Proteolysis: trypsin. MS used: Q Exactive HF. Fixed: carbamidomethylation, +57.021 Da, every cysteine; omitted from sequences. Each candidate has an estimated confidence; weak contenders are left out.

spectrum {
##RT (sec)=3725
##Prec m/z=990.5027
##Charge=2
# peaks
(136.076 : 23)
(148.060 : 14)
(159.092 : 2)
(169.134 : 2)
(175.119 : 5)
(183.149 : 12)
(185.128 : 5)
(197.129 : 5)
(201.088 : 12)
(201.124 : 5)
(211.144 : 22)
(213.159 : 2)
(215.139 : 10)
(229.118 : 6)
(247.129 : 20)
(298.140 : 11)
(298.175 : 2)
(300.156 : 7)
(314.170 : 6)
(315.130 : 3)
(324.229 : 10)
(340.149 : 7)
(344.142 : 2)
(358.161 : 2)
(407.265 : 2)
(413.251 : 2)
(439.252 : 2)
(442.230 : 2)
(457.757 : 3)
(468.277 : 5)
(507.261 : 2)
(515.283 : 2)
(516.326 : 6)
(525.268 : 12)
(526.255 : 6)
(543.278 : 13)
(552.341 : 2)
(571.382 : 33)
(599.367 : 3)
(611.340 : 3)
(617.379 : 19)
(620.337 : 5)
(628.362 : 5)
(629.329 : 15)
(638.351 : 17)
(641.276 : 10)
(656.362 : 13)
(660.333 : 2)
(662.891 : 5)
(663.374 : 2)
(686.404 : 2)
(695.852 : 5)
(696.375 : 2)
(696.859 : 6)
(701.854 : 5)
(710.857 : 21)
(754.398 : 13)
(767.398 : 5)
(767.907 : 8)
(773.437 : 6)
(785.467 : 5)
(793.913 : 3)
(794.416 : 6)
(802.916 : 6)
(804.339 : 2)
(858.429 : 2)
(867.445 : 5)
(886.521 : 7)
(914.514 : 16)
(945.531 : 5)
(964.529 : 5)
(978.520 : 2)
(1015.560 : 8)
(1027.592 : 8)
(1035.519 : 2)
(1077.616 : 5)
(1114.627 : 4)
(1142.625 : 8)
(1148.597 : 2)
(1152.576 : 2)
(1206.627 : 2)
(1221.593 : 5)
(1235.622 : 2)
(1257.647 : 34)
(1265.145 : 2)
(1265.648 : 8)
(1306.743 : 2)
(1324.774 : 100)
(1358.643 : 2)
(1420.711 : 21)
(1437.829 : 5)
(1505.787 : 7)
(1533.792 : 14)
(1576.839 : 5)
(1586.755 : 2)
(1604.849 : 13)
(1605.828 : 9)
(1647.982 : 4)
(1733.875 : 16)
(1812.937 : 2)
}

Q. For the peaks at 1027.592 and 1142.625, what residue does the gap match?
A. A residue mass of 115.027, that of aspartate (D), matches the observed gap of 115.033.

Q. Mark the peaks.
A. 148.060 -> y1+; 247.129 -> y2+; 516.326 -> b4+; 617.379 -> b5+; 785.467 -> b7+; 914.514 -> b8+; 457.757 -> b8++; 1027.592 -> b9+; 1142.625 -> b10+; 1257.647 -> b11+; 629.329 -> b11++; 1420.711 -> b12+; 710.857 -> b12++; 1533.792 -> b13+; 767.398 -> b13++; 1604.849 -> b14+; 802.916 -> b14++; 1733.875 -> b15+; 867.445 -> b15++; 229.118 -> y2-H2O+; 358.161 -> y3-H2O+; 599.367 -> b5-H2O+; 701.854 -> b12-H2O++; 793.913 -> b14-H2O++; 794.416 -> b14-NH3++; 858.429 -> b15-H2O++; 1114.627 -> a10+; 1576.839 -> a14+; 298.140 -> internal PAE; 300.156 -> internal AEV; 314.170 -> internal AEI; 526.255 -> internal PAEID; 641.276 -> internal PAEIDD; 136.076 -> imm. Y; 767.907 -> b13++ isotope

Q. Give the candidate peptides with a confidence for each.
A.
#1 FRVLTPAEIDDYLAEVE: 0.99

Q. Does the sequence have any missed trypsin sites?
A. Missed after R2; count 1.